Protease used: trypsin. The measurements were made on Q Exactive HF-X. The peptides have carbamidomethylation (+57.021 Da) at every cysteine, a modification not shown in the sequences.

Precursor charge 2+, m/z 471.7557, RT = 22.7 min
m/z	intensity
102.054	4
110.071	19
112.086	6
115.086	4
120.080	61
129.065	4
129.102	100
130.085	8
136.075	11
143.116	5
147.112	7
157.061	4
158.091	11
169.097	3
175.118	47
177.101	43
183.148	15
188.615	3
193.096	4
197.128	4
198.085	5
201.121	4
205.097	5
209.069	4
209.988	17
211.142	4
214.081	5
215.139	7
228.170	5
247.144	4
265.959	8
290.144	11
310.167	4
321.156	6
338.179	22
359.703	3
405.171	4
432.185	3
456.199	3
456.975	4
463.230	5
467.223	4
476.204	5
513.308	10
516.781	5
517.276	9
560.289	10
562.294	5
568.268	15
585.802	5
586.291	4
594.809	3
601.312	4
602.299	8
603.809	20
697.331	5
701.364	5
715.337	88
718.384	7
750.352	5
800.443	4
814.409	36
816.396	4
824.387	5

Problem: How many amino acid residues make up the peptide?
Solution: Residue count: 7.

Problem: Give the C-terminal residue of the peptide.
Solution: R = arginine.

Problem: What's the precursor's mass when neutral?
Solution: The calculation (m/z − 1.00728) × 2 returns 941.497 Da.

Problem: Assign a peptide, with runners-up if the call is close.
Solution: KVFTEYR
Probability: 0.99
Runners-up: none in contention

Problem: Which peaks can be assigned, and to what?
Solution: 102.05 = immonium E | 112.09 = immonium R-NH3 | 120.08 = immonium F | 136.08 = immonium Y | 158.09 = y1-NH3 | 175.12 = y1 | 211.14 = b2-NH3 | 228.17 = b2 | 247.14 = VF internal | 321.16 = y2-NH3 | 338.18 = y2 | 467.22 = y3 | 568.27 = y4 | 697.33 = y5-H2O | 715.34 = y5 | 814.41 = y6